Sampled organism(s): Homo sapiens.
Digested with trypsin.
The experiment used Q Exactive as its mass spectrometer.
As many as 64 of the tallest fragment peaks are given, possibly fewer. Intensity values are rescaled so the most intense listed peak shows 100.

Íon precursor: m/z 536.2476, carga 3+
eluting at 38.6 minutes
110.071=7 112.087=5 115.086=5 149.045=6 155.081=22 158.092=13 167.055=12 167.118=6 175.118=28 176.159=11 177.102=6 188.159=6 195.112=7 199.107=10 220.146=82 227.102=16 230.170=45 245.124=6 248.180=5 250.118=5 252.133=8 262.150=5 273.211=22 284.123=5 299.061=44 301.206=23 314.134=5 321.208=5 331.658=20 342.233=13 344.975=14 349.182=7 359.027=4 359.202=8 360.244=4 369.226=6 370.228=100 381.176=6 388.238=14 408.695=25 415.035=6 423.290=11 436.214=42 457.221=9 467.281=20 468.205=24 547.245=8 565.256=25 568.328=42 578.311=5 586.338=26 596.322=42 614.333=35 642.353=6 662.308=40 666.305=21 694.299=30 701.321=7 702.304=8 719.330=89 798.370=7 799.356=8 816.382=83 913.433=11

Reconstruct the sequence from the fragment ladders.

A neutral mass of 1605.721 Da follows from the precursor at m/z 536.2476 with charge 3+.

y ladder (C-terminus first), start = water + proton (19.018):
y1 175.118: +156.100 = R
y2 262.150: +87.032 = S
y3 349.182: +87.032 = S
y4 436.214: +87.032 = S
y6 662.308: +226.094 = possibly E + P
y7 719.330: +57.022 = G
y8 816.382: +97.052 = P
y9 913.433: +97.051 = P
Last y -> MH+ (whole peptide): 693.30 = a stretch of undetermined residues

The b ions, taken from the N-terminus, build up from a proton (1.007):
b1 301.206: +300.199 = A with the terminal +229.16
b2 468.205: +166.999 = S(+79.97)
b3 565.256: +97.051 = P
b4 694.299: +129.043 = E

Partial sequence: (+229.16)-AS(+79.97)PEPPG[226.094]SSSR.

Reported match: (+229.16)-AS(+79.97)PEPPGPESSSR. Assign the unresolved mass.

- PE: calculated 226.095, observed 226.094
Total: 1605.724 Da calculated, 1605.721 Da from the precursor.

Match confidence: 0.99
Annotation:
- 112.087: immonium R-17
- 155.081: int PG
- 158.092: y1-17
- 167.118: int PP-28
- 175.118: y1
- 195.112: int PP
- 199.107: int PE-28
- 227.102: int PE
- 230.170: intact tag
- 245.124: y2-17
- 252.133: int PPG
- 262.150: y2
- 273.211: a1
- 284.123: int GPE
- 301.206: b1
- 314.134: int PES
- 331.658: y6(2+)
- 349.182: y3
- 370.228: b2-98
- 381.176: int EPPG
- 408.695: y8(2+)
- 436.214: y4
- 457.221: y9(2+)
- 467.281: b3-98
- 468.205: b2
- 547.245: b3-18
- 565.256: b3
- 596.322: b4-98
- 662.308: y6
- 666.305: a4
- 694.299: b4
- 701.321: y7-18
- 702.304: y7-17
- 719.330: y7
- 798.370: y8-18
- 799.356: y8-17
- 816.382: y8
- 913.433: y9